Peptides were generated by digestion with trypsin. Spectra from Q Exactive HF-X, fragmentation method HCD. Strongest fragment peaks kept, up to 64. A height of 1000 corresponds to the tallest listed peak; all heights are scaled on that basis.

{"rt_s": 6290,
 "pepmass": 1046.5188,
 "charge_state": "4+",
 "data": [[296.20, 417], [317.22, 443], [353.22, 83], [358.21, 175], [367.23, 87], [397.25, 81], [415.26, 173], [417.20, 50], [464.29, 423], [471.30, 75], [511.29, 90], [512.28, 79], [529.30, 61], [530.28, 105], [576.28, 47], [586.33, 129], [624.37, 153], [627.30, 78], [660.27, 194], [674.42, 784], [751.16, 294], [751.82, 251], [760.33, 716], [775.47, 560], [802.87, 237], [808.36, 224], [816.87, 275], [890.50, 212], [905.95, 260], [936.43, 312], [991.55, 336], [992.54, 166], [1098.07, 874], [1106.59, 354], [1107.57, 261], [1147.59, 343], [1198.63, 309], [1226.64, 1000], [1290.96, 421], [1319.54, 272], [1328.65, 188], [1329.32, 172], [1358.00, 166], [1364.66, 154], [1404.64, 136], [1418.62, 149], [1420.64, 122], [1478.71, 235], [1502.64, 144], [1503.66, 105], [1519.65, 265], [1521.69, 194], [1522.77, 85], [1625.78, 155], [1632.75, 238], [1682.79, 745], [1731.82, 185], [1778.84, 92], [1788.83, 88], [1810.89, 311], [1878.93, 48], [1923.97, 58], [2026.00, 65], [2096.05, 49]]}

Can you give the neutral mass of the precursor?
4182.046 Da, calculated as (m/z − 1.00728) × 4.

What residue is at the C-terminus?
Lysine, written K.

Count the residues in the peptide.
39 residues in total.

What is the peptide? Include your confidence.
- LSITDNYGNHTGMDLVGTVVATIKGFNEEDTDTPLFIGK (prob. 99%)

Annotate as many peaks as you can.
296.20 (b(3)-H2O); 317.22 (y(3)); 358.21 (int. PLF); 397.25 (b(4)-H2O); 415.26 (b(4)); 417.20 (int. SITD); 464.29 (y(4)); 471.30 (int. PLFI); 512.28 (b(5)-H2O); 530.28 (b(5)); 627.30 (b(6)-NH3); 674.42 (y(6)); 751.82 (b(14)-NH3 2+); 760.33 (b(14) 2+); 775.47 (y(7)); 808.36 (b(15)-NH3 2+); 816.87 (b(15) 2+); 890.50 (y(8)); 905.95 (y(16) 2+); 936.43 (b(18)-H2O 2+); 991.55 (y(9)); 1098.07 (y(20) 2+); 1106.59 (y(10)); 1147.59 (y(21) 2+); 1226.64 (y(23) 2+); 1364.66 (y(12)); 1404.64 (b(13)); 1478.71 (y(13)); 1502.64 (b(14)-NH3); 1519.65 (b(14)); 1625.78 (y(14)); 1632.75 (b(15)); 1682.79 (y(15)); 1731.82 (b(16)); 1788.83 (b(17)); 1810.89 (y(16)); 1923.97 (y(17)); 2096.05 (y(19))

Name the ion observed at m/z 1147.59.
m/z 1147.59 is identified as y(21) 2+, representing the last 21 residues (VVATIKGFNEEDTDTPLFIGK), charge 2+.

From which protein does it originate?
Structural maintenance of chromosomes flexible hinge domain-containing protein 1 (Smchd1, Q6P5D8), residues 1520 to 1558.